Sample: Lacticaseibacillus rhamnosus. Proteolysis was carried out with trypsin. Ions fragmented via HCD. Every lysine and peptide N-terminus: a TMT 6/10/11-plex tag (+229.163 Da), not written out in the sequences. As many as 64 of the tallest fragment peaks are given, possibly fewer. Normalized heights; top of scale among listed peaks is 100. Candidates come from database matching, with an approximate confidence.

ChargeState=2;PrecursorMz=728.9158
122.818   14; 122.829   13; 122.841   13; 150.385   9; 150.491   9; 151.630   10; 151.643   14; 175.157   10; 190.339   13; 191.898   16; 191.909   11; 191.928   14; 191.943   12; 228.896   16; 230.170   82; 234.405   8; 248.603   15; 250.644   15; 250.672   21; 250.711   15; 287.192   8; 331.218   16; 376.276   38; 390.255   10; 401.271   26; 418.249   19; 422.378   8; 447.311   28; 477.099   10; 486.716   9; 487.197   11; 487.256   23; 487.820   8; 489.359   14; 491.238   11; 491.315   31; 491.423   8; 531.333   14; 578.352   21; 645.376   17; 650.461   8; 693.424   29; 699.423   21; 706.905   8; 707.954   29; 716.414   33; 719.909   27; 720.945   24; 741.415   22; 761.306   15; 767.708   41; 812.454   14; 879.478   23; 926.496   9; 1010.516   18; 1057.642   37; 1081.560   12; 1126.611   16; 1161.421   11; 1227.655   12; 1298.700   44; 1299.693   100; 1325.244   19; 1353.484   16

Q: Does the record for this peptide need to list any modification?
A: No modifications to list.

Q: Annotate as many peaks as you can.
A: {"y1+ +K": 376.276, "y2+ +A": 447.311, "y3+ +M": 578.352, "y4+ +Y": 741.415, "y5+ +A": 812.454, "y6+ +N": 926.496, "y8+ +SL": 1126.611, "b1+ +T": 331.218, "b2+ +S": 418.249, "b3+ +L": 531.333, "b4+ +N": 645.376, "b5+ +A": 716.414, "b6+ +Y": 879.478, "b7+ +M": 1010.516, "b8+ +A": 1081.560, "a2+": 390.255, "precursor-H2O++": 719.909, "intact tag": 230.170}

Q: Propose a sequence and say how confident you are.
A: TSLNAYMAK
How sure: very high, 99%
Runners-up: n/a

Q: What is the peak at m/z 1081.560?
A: mz=1081.560; ion=b8+; description=the first 8 residues (TSLNAYMA), charge 1+

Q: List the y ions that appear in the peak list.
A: y1, y2, y3, y4, y5, y6 and y8.

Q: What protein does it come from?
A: DUF3800 domain-containing protein (CYJ91_09335, A0AAP8IYP3), residues 7 to 15; it is shared, with other genes numbering 2.

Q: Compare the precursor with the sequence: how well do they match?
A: The error is +0.6 ppm relative to the theoretical m/z of 728.9153.